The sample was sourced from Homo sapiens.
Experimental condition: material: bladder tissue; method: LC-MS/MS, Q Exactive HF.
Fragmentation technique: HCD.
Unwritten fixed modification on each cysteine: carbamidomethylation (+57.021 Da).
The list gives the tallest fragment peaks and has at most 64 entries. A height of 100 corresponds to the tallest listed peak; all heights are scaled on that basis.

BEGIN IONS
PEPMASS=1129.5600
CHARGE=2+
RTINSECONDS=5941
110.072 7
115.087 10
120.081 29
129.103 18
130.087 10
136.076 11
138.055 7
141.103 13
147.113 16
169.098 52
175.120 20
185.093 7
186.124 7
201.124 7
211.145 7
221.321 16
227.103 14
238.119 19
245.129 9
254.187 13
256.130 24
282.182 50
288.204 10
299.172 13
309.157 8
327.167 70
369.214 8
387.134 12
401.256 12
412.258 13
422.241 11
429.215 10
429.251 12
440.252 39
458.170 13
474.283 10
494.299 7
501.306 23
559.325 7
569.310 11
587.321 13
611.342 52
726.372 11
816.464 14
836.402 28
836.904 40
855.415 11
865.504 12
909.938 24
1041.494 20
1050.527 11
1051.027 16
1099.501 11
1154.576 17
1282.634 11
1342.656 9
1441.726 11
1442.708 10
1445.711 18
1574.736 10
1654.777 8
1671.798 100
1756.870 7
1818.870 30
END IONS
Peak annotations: {"175.120": "y1+ +R", "288.204": "y2+ +I", "474.283": "y3+ +W", "611.342": "y4+ +H", "726.372": "y5+ +D", "855.415": "y6+ +E", "1041.494": "y7+ +W", "1154.576": "y8+ +L", "1282.634": "y9+ +Q", "1445.711": "y10+ +Y", "1574.736": "y11+ +E", "1671.798": "y12+ +P", "836.402": "y12++", "1818.870": "y13+ +F", "909.938": "y13++", "1050.527": "y16++ +PAI", "256.130": "b3+ +ASP", "327.167": "b4+ +A", "440.252": "b5+ +I", "587.321": "b6+ +F", "1654.777": "y12-NH3+", "238.119": "b3-H2O+", "309.157": "b4-H2O+", "422.241": "b5-H2O+", "569.310": "b6-H2O+", "299.172": "a4+", "412.258": "a5+", "559.325": "a6+", "141.103": "int(PA-CO)", "169.098": "int(PA)", "185.093": "int(SP)", "227.103": "int(PE)", "245.129": "int(FP)", "282.182": "int(PAI)", "369.214": "int(SPAI)", "429.215": "int(LWE)", "429.251": "int(PAIF)", "110.072": "imm. H", "120.081": "imm. F", "136.076": "imm. Y", "836.904": "y12++ isotope", "1051.027": "y16++ isotope"}
Proposed sequence: ASPAIFPEYQLWEDHWIR
Confidence: 0.99
PTMs: none
Calculated mass: 2257.0956 Da
Protein match: Transformation/transcription domain-associated protein (TRRAP, Q9Y4A5)